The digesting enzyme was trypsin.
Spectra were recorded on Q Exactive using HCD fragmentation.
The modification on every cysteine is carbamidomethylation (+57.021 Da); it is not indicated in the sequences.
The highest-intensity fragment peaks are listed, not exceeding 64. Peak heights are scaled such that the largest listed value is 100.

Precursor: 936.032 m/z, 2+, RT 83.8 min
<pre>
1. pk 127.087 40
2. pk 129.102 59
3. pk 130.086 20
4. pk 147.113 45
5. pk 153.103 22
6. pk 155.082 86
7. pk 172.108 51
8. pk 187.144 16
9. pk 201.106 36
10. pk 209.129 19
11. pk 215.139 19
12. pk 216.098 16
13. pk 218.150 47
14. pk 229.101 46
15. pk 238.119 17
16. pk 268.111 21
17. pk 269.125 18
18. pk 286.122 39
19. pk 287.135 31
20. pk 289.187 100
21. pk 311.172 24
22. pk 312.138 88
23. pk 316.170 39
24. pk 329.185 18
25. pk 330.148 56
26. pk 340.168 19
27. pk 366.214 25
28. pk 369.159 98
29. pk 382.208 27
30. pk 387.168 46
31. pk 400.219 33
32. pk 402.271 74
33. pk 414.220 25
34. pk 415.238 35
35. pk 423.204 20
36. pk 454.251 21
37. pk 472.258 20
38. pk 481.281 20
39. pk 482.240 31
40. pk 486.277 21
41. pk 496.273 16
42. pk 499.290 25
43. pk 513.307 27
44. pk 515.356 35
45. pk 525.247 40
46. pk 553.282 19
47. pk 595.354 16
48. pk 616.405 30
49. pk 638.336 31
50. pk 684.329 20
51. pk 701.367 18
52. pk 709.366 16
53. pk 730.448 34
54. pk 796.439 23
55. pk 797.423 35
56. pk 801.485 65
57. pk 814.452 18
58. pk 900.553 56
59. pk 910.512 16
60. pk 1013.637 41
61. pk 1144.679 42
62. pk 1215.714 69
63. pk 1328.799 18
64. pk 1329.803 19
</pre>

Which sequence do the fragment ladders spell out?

The 2+ precursor ion, m/z 936.032, has neutral mass 1870.049 Da.

y series, C-terminal residue first, counted from water plus a proton (19.018):
y1 147.113: +128.095 = K
y2 218.150: +71.037 = A
y3 289.187: +71.037 = A
y4 402.271: +113.084 = L/I
y5 515.356: +113.085 = L/I
y6 616.405: +101.049 = T
y7 730.448: +114.043 = N
y8 801.485: +71.037 = A
y9 900.553: +99.068 = V
y10 1013.637: +113.084 = L/I
y11 1144.679: +131.042 = M
y12 1215.714: +71.035 = A
y13 1328.799: +113.085 = L/I
From the last y ion to the whole peptide (MH+): 542.26 = a gap, left open

Result: <gap 542.26>LAMLVANTLLAAK, incomplete where a mass is shown. Leu and Ile weigh the same, so both are written L.

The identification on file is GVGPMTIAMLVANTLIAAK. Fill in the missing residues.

542.26: GVGPMT, 542.252 by calculation
Its calculated mass is 1870.042 Da, and the precursor gives 1870.049.

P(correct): 0.99
Labelled peaks: 129.102 [a2], 130.086 [y1-NH3], 147.113 [y1], 218.150 [y2], 269.125 [internal ANT-H2O], 286.122 [internal GPM], 287.135 [internal ANT], 289.187 [y3], 311.172 [b4], 312.138 [internal PMT-H2O], 316.170 [internal IAM], 329.185 [internal NTL], 330.148 [internal PMT], 387.168 [internal GPMT], 400.219 [internal ANTL], 402.271 [y4], 415.238 [internal AMLV], 515.356 [y5], 525.247 [b6-H2O], 616.405 [y6], 638.336 [b7-H2O], 709.366 [b8-H2O], 730.448 [y7], 801.485 [y8], 900.553 [y9], 1013.637 [y10], 1144.679 [y11], 1215.714 [y12], 1328.799 [y13], 1329.803 [y13 M+1]